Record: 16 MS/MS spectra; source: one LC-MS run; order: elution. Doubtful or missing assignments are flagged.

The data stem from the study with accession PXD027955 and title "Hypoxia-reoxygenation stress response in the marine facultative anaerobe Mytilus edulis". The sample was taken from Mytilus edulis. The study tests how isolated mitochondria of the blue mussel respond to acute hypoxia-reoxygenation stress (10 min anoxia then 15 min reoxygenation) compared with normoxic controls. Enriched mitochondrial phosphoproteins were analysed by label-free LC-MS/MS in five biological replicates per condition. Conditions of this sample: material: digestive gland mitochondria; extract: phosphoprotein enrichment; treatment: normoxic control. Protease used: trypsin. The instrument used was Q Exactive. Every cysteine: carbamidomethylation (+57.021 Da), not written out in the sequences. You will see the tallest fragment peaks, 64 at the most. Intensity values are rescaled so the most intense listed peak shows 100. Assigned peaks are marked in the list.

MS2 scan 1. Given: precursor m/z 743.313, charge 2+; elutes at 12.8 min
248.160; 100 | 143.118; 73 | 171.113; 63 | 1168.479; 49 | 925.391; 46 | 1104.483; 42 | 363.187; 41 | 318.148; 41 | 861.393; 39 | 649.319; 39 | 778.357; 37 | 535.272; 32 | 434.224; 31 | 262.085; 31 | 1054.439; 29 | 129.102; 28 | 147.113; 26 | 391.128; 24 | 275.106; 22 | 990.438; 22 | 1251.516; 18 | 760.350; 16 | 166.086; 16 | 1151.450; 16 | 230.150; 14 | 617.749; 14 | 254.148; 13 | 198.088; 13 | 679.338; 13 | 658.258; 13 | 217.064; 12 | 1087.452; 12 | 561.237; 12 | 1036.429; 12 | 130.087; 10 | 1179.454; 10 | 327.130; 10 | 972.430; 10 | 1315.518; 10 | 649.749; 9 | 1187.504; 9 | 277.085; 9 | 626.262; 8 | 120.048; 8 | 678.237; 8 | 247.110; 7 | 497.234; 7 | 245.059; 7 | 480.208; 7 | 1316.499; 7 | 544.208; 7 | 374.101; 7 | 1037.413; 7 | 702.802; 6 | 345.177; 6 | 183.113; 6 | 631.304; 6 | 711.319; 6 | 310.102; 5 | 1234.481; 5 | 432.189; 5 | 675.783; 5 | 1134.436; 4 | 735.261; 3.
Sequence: none found

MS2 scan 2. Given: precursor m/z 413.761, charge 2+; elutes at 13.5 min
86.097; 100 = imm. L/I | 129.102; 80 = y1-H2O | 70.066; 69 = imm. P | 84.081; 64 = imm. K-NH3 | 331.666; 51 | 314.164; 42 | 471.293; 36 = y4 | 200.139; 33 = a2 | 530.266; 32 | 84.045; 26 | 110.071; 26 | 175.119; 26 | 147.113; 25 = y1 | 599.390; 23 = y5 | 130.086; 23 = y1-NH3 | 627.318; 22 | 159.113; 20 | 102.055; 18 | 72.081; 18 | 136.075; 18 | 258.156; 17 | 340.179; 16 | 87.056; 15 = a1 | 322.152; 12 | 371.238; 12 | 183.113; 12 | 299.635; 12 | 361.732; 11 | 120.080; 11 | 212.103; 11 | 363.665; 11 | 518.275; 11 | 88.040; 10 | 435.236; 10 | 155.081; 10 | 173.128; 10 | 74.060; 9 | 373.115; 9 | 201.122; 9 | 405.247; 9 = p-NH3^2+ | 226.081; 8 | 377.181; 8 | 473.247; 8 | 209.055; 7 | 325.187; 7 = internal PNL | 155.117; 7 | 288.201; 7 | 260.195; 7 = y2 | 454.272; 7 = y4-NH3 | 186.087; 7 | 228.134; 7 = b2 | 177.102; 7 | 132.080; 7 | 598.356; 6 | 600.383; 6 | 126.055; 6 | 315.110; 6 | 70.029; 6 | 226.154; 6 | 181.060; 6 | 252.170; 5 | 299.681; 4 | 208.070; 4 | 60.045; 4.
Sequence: NLKPNLK (35%)

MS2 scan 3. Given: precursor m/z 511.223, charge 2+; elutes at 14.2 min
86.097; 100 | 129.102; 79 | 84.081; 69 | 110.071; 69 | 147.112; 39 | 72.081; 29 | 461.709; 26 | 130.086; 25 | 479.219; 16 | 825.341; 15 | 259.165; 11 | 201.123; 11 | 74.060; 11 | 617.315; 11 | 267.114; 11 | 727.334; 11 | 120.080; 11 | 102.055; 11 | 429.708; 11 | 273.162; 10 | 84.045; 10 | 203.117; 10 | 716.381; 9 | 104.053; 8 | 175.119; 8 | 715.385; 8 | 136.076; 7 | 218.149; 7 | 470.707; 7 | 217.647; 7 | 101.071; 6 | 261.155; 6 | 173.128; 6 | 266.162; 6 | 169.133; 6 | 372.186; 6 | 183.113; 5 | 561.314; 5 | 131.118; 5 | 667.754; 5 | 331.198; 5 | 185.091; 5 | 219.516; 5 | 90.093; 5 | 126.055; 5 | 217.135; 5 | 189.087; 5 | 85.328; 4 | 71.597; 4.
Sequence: not identified

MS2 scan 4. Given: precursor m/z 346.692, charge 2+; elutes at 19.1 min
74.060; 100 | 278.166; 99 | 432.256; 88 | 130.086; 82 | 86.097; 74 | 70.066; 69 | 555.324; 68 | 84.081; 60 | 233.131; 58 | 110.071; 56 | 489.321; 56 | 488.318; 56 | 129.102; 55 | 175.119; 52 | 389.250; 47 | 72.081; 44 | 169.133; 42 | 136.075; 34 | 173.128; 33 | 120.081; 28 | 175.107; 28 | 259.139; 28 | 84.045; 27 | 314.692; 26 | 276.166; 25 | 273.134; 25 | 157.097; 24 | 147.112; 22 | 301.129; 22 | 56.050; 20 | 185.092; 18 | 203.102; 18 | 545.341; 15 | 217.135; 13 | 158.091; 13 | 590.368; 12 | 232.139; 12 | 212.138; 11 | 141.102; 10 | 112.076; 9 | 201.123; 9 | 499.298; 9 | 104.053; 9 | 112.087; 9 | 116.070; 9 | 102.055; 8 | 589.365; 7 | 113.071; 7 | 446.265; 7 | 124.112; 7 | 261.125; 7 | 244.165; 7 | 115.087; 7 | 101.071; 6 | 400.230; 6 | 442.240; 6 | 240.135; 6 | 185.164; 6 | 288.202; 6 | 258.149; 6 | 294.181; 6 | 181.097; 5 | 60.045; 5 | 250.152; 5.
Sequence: no confident match

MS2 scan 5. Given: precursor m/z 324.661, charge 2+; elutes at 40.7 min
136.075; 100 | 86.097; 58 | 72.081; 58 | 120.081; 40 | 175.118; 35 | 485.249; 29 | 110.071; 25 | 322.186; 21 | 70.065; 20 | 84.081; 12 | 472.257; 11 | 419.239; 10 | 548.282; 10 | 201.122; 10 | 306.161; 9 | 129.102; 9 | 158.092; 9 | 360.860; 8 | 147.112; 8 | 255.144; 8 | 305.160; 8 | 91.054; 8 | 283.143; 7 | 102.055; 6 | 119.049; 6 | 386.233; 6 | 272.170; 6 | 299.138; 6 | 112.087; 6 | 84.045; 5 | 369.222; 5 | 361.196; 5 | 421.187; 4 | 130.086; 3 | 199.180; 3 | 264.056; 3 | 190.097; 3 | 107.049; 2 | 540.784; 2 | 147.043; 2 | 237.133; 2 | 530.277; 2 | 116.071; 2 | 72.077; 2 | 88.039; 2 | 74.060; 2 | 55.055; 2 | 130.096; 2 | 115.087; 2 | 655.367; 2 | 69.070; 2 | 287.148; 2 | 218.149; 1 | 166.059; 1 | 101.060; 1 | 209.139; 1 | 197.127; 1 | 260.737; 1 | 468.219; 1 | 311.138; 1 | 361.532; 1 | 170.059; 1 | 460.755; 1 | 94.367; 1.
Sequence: unknown

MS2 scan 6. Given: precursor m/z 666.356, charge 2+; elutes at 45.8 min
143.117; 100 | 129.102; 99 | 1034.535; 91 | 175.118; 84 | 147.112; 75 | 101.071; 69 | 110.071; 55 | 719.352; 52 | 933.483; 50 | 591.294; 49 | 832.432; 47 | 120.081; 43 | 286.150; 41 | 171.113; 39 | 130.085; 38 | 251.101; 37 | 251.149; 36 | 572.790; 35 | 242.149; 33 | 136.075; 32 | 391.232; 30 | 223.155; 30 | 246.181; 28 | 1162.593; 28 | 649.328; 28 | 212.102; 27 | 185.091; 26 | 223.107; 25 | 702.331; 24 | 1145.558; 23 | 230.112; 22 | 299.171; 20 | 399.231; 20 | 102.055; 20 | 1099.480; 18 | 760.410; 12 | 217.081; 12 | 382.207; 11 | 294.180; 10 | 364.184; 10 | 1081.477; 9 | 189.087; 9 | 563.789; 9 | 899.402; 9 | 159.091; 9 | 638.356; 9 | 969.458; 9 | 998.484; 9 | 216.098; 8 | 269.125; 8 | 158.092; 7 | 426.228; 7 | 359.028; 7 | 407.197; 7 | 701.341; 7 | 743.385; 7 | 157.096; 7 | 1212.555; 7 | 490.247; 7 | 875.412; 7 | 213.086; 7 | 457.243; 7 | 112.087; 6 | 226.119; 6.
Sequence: no reliable match
A peptide near this m/z would explain some peaks: AVQTTLQTDEVK (2+, m/z 666.85): y1 147.11, b2 171.11, y2 246.18, b3 299.17, y4 490.25, y5 591.29, y6 719.35, y8 933.48, y9 1034.54, y10 1162.59

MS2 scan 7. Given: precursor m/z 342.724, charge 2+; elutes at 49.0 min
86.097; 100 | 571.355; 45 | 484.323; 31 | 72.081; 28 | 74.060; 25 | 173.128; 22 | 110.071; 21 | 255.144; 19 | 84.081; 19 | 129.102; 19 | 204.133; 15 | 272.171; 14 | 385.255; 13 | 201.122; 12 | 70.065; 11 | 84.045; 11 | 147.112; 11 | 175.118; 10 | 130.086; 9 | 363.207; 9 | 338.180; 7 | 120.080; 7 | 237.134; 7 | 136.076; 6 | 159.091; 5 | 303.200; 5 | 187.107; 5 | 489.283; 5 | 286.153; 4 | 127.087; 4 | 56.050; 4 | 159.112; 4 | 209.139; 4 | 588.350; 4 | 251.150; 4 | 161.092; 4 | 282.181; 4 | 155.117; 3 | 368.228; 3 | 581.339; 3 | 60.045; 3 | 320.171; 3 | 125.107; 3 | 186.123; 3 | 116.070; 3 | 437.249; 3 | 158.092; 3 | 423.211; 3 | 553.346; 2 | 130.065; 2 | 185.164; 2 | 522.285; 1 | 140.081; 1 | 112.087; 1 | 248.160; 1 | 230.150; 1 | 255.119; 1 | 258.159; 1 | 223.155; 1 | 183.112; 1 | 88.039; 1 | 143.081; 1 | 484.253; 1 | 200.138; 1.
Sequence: no reliable match

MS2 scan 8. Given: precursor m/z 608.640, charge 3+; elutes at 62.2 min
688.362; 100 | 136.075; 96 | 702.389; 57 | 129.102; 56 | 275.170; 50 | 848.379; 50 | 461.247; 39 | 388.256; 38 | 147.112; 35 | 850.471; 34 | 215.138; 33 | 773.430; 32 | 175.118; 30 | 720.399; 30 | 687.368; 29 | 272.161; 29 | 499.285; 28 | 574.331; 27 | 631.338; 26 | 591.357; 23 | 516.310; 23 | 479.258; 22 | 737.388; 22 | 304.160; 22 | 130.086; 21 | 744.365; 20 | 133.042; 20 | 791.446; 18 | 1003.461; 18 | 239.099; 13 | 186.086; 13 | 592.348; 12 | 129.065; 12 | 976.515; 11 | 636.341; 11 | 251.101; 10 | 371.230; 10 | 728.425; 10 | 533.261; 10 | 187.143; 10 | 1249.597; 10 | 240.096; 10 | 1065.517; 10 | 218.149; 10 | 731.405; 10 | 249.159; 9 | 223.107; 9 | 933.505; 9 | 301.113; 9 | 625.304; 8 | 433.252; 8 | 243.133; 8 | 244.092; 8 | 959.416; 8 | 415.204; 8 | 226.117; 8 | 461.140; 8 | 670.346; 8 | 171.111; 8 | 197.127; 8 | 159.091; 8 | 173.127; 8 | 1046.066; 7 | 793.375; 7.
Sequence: none found

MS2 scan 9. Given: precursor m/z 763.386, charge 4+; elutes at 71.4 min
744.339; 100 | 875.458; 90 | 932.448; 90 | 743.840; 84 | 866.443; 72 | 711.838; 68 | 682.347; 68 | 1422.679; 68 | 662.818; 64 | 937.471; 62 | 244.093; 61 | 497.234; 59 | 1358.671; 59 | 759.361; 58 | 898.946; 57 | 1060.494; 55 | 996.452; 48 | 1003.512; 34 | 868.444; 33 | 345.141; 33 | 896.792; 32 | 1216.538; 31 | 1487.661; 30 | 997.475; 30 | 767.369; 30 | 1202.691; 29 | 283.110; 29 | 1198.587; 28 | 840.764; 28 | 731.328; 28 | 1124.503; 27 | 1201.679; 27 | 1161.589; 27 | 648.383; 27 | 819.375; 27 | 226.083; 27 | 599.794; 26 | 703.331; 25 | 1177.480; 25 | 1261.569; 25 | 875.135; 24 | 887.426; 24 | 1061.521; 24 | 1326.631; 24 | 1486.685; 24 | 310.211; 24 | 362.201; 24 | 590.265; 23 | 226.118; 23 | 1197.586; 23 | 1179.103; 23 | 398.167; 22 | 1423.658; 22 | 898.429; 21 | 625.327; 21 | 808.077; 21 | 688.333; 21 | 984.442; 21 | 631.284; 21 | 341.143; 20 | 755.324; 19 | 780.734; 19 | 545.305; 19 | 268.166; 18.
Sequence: unassigned

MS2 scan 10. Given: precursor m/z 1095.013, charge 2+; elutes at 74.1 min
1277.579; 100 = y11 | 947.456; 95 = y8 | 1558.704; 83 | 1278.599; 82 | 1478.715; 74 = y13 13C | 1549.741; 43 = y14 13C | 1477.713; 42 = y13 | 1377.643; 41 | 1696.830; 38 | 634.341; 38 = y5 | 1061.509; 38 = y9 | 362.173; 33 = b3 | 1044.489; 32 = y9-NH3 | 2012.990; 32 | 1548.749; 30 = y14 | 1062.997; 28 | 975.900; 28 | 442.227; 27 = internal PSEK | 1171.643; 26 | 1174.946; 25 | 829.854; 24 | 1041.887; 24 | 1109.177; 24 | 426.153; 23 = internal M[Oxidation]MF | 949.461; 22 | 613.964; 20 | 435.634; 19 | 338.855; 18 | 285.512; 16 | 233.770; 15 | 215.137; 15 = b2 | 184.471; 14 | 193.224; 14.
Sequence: TLM[Oxidation]MFATVSENPSEKETEK as its M+1 isotope (90%)
Explained intensity: 50%

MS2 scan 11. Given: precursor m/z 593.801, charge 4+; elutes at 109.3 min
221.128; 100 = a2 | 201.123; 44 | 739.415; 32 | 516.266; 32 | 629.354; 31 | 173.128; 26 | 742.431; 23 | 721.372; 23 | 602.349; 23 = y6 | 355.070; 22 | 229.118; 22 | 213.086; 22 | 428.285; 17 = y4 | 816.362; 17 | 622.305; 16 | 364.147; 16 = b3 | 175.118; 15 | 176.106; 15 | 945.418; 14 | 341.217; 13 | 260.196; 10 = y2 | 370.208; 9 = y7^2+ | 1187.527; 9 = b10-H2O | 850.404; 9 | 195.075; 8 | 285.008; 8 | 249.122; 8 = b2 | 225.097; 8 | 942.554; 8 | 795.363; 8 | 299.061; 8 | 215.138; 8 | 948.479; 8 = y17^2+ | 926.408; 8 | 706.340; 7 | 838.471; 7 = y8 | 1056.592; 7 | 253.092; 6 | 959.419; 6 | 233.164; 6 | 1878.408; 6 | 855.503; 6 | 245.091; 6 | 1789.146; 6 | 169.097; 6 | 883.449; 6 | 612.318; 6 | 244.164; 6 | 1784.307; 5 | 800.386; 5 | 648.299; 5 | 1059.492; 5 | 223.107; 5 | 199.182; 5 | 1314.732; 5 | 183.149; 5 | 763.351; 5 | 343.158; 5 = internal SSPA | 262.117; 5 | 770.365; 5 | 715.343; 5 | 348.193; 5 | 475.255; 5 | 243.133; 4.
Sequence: TFDILESHDFTEVVHSSPAIK (90%)
Explained intensity: 26%
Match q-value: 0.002
Protein match: Uncharacterized protein (MEDL_41533, A0A8S3T428)
Position in protein: 1901-1921

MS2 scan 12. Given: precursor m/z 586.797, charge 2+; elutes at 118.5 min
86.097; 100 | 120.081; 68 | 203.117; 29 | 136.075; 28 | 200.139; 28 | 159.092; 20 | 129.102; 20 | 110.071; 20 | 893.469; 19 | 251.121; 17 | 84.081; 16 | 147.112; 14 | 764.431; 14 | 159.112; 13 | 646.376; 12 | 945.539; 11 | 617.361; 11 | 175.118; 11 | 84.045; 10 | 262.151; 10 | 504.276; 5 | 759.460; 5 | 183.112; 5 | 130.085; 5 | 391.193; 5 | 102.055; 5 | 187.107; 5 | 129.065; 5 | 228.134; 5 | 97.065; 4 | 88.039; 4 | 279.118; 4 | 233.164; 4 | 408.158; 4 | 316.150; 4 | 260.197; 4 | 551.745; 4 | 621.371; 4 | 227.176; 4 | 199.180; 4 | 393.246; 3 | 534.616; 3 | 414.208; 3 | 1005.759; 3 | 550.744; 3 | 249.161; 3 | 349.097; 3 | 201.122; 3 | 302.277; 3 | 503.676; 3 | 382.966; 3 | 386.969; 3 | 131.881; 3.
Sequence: none found

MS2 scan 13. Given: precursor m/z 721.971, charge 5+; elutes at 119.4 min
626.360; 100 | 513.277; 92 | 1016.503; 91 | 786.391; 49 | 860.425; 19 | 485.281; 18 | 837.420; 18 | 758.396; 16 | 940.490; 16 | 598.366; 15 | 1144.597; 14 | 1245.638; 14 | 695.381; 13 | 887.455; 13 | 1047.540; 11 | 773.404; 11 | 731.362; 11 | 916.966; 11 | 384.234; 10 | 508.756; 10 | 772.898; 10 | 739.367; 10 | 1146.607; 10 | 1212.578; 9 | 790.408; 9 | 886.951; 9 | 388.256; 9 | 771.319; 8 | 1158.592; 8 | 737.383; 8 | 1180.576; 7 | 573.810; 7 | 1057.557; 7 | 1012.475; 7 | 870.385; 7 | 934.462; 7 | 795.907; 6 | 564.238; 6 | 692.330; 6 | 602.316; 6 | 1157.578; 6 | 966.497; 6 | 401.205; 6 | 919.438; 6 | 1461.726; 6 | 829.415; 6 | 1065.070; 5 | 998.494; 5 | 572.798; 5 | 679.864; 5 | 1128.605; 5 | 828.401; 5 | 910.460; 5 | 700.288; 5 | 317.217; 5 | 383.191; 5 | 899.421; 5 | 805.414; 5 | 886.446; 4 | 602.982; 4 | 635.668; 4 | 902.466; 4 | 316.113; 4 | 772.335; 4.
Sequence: unassigned
A peptide near this m/z would explain some peaks: RLNELCPEAEHKLEIVEADLTKPESWEAAVK (5+, m/z 721.77): y3 317.22, b3 384.23, y4 388.26, b4 513.28, b5 626.36, b6 786.39, y7 790.41, y9 1016.50, y10 1144.60

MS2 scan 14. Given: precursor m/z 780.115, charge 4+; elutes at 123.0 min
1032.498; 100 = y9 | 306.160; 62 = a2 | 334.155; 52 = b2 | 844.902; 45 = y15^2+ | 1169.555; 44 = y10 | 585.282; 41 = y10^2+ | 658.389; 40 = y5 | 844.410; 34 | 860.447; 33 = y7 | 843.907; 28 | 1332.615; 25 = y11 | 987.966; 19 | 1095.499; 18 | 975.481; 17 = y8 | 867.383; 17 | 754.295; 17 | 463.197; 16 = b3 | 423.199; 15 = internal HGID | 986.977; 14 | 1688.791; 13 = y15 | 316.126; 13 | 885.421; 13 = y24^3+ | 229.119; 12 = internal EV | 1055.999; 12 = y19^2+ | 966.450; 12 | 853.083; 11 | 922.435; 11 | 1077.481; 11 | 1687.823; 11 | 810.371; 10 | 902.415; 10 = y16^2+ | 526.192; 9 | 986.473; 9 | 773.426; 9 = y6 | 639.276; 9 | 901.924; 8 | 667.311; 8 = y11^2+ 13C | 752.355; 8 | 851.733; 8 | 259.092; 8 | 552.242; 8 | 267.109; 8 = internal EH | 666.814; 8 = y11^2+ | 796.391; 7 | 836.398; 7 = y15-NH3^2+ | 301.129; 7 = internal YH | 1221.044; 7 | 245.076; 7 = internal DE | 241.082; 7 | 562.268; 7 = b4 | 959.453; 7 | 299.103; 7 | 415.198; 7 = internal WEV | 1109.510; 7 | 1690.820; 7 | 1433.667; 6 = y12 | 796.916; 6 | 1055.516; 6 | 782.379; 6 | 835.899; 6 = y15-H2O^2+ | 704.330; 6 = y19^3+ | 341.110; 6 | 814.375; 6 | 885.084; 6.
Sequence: FWEVISDEHGIDPTGTYHGDSDLQLER as its M+1 isotope (90%)
Explained intensity: 63%

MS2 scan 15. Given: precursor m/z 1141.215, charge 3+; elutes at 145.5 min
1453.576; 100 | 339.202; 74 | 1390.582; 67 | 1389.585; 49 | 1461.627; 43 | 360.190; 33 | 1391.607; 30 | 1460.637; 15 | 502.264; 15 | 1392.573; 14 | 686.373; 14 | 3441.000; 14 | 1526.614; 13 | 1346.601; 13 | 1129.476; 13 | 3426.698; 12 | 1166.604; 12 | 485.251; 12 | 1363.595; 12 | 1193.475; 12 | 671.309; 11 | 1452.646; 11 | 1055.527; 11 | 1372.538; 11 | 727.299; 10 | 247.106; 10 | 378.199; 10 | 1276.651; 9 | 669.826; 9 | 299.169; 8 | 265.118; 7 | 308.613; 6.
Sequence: unidentified

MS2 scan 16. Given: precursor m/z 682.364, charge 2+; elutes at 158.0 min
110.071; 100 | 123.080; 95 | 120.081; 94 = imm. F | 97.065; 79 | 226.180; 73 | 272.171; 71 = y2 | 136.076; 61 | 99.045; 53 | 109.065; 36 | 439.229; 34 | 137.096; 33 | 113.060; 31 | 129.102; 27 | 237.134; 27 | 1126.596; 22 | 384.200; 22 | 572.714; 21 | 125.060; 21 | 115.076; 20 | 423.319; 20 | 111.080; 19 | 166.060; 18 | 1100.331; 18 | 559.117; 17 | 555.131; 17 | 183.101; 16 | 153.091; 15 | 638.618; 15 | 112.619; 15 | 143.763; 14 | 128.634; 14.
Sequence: KAFSINACISPR (60%)